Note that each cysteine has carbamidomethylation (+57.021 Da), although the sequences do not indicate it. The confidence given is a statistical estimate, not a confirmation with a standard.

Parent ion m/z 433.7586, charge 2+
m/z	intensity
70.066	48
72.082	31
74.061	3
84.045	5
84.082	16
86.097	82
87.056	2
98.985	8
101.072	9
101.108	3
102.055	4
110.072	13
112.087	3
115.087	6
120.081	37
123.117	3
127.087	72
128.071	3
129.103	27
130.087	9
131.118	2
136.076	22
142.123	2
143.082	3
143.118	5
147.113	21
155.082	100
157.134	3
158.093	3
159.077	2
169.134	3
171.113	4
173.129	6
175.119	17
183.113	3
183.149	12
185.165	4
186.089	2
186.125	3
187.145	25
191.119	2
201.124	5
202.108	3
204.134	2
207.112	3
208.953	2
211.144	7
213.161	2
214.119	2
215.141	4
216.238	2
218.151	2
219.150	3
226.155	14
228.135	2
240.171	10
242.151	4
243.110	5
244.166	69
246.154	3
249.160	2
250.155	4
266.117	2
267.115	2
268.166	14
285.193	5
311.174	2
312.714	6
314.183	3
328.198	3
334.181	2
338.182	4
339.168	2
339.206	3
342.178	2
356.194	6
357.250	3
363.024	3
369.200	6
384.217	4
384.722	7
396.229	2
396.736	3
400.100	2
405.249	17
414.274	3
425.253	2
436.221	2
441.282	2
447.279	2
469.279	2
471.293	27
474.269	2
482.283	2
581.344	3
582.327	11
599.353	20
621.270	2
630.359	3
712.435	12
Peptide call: GPLQGGLPK
Certainty: secure, 99%
Alternative assignments: -
Modifications: none
Share of listed intensity explained: 67%
Bond coverage: 8 of 8
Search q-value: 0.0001
Protein match: NAD(P)-binding domain-containing protein (Esi_0444_0006, D7G1A3)
Residues: 279-287
Organism: Ectocarpus siliculosus
Observed mass: 865.503 Da
Residues whose order the peaks leave open: none
Matched peaks: 70.066 = imm P, 84.045 = imm Q-NH3, 84.082 = imm K-NH3, 86.097 = imm L/I, 101.072 = imm Q, 101.108 = imm K, 127.087 = a2, 129.103 = y1-H2O, 130.087 = y1-NH3, 143.118 = GL-CO internal, 147.113 = y1, 155.082 = b2, 158.093 = QG-CO internal, 171.113 = GL internal, 183.149 = PL-CO internal, 186.089 = QG internal, 211.144 = PL internal, 226.155 = y2-H2O, 228.135 = GGL internal, 240.171 = a3, 242.151 = LQ internal, 243.110 = QGG internal, 244.166 = y2, 250.155 = b3-H2O, 268.166 = b3, 339.206 = PLQ internal, 356.194 = LQGG internal, 357.250 = y3, 396.229 = b4, 396.736 = y8-NH3 2+, 405.249 = y8 2+, 414.274 = y4, 436.221 = b5-NH3, 471.293 = y5, 582.327 = y6-NH3, 599.353 = y6, 712.435 = y7

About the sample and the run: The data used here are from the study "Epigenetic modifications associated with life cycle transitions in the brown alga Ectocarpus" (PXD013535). The sample analysed here came from Ectocarpus siliculosus. Proteins were cut into peptides with trypsin. Instrument: Q Exactive HF-X; fragmentation: HCD.